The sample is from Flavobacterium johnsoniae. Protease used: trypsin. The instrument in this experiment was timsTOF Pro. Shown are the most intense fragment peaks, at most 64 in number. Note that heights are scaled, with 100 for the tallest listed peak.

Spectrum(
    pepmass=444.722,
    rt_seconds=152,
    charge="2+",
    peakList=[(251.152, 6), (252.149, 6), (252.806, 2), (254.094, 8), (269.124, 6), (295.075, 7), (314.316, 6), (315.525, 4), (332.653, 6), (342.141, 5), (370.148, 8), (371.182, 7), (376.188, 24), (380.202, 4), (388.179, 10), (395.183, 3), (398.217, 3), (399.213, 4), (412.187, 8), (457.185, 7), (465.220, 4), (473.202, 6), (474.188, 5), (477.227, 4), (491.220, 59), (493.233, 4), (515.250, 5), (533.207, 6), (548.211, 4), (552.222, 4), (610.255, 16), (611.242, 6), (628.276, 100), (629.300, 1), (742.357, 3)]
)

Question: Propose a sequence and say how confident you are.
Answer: FLHDSNR (secure, 99%)

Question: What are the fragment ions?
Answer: [(371.182, "y(6) 2+"), (376.188, "y(3)"), (380.202, "b(3)-H2O"), (398.217, "b(3)"), (473.202, "y(4)-H2O"), (474.188, "y(4)-NH3"), (491.220, "y(4)"), (610.255, "y(5)-H2O"), (611.242, "y(5)-NH3"), (628.276, "y(5)")]

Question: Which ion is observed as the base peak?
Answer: The m/z 628.276 peak is y(5), meaning the last 5 residues (HDSNR), charge 1+.

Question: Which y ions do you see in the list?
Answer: y3, y4, y5 and y6.

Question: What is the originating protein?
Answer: 3-phosphoglycerate dehydrogenase (BKM63_13255, A0A1J7CIT7), residues 115 to 121; number of other genes with the same peptide: 1.